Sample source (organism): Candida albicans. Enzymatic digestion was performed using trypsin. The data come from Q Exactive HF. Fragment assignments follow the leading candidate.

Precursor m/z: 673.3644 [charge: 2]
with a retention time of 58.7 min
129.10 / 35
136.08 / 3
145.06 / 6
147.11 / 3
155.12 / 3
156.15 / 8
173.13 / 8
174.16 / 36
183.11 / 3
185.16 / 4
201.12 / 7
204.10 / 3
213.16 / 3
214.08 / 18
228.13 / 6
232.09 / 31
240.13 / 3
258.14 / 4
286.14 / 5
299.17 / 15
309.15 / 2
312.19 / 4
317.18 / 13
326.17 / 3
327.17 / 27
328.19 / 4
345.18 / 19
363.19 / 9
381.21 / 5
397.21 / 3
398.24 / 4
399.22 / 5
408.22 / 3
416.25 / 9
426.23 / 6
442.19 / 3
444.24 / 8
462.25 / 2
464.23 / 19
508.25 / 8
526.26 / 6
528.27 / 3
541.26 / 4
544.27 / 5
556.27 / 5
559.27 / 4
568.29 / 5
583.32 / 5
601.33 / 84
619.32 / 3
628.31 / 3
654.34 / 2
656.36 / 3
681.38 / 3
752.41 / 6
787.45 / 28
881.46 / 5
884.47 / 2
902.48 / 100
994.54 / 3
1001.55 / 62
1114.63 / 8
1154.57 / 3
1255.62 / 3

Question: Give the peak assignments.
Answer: 147.11 (y1+), 363.19 (y3+), 464.23 (y4+), 787.45 (y7+), 902.48 (y8+), 1001.55 (y9+), 1114.63 (y10+), 601.33 (y11++), 145.06 (b2+), 232.09 (b3+), 345.18 (b4+), 444.24 (b5+), 559.27 (b6+), 129.10 (y1-H2O+), 258.14 (y2-H2O+), 656.36 (y6-H2O+), 884.47 (y8-H2O+), 214.08 (b3-H2O+), 327.17 (b4-H2O+), 426.23 (b5-H2O+), 541.26 (b6-H2O+), 654.34 (b7-H2O+), 204.10 (a3+), 317.18 (a4+), 416.25 (a5+), 173.13 (int(SL-CO)), 183.11 (int(SL-H2O)), 185.16 (int(LV-CO)), 201.12 (int(SL)), 213.16 (int(LV)), 312.19 (int(PIT)), 326.17 (int(DLP)), 328.19 (int(LVD)), 399.22 (int(PITS)), 528.27 (int(PITSE))

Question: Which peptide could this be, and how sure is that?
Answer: SGSLVDLPITSEK (confidence 99%)

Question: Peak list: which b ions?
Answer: b2, b3, b4, b5 and b6.